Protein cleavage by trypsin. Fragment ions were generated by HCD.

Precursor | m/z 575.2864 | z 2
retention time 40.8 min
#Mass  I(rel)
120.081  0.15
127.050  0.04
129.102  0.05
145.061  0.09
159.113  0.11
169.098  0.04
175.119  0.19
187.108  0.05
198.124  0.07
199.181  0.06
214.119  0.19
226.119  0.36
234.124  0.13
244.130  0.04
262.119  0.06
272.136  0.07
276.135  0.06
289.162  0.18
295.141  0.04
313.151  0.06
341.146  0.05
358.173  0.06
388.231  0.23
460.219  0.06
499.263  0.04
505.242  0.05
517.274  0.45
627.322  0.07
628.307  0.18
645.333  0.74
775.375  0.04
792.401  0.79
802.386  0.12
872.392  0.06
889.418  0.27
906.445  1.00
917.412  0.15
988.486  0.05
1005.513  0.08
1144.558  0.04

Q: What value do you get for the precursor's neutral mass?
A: Subtract 1.00728 from the m/z and multiply the result by 2: 1148.558 Da.

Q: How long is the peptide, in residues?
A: Peptide length = 10 residues.

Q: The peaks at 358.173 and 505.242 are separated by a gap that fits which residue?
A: The residue mass of phenylalanine (F) is 147.068, which matches the gap of 147.069.

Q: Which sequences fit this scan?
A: GSVNFQEVNR (prob. 0.99)

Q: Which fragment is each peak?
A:
imm. F 120.08
b2-H2O 127.05
b2 145.06
int SV-CO 159.11
int SV-H2O 169.10
y1 175.12
int SV 187.11
int VN 214.12
b3-H2O 226.12
int NF-CO 234.12
b3 244.13
int NF 262.12
y2-NH3 272.14
int FQ 276.14
y2 289.16
b4-NH3 341.15
b4 358.17
y3 388.23
y4-H2O 499.26
b5 505.24
y4 517.27
y5-H2O 627.32
y5-NH3 628.31
y5 645.33
y6-NH3 775.38
y6 792.40
y7-NH3 889.42
y7 906.45
y8-NH3 988.49
y8 1005.51

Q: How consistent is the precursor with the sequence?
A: The m/z calculates to 575.2860, so the error is +0.7 ppm.

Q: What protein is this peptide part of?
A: Uncharacterized protein LOC100136863 precursor (zgc:175136, A0A0R4IMM1), residues 615 to 624.

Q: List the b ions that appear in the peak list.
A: b2, b3, b4 and b5.

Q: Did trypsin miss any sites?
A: None.